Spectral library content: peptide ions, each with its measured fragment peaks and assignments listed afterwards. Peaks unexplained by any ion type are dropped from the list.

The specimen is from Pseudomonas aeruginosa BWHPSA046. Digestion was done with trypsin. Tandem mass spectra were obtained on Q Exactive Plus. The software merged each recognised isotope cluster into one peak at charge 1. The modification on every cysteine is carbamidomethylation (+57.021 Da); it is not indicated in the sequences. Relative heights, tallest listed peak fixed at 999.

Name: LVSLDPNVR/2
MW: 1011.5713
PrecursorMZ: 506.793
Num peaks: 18
72.081 284 V immonium
86.097 823 L/I immonium
87.056 25 N immonium
173.128 67 internal SL-CO
175.119 105 y1
185.165 761 a2
187.108 23 internal VS
201.123 44 internal SL
213.160 241 b2
282.181 61 b3-H2O
300.191 49 b3
316.150 30 internal SLD
468.257 37 y4-NH3
485.283 999 y4
600.310 162 y5
713.394 81 y6
800.425 891 y7
899.496 43 y8
Match probability: 99%

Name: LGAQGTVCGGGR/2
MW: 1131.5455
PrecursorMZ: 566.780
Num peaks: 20
84.045 67 Q-NH3 immonium
86.097 312 L/I immonium
101.071 187 Q immonium
143.119 33 a2
158.094 61 y1-NH3
171.113 288 b2
175.119 232 y1
242.151 74 b3
257.125 142 internal GAQ
346.186 132 y4
370.209 70 b4
506.215 296 y5
558.269 56 prec-NH3²⁺
605.282 239 y6
706.329 190 y7
745.341 73 y8-H2O
763.350 999 y8
874.377 45 y9-NH3
891.409 148 y9
1019.461 77 y11
Match probability: 99%

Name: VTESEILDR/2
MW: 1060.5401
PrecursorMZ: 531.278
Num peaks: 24
74.061 60 T immonium
84.045 52 E-H2O immonium
86.097 395 L/I immonium
102.055 159 E immonium
112.087 34 R-NH3 immonium
158.093 56 y1-NH3
173.128 510 a2
175.119 458 y1
183.113 251 b2-H2O
201.123 377 b2
203.103 81 internal TE-CO
213.087 32 internal TE-H2O
231.097 124 internal TE
290.146 71 y2
312.155 73 b3-H2O
330.166 38 b3
403.229 239 y3
516.314 237 y4
645.352 205 y5
732.388 835 y6
843.414 155 y7-H2O
861.430 999 y7
944.465 104 y8-H2O
962.476 516 y8
Match probability: 99%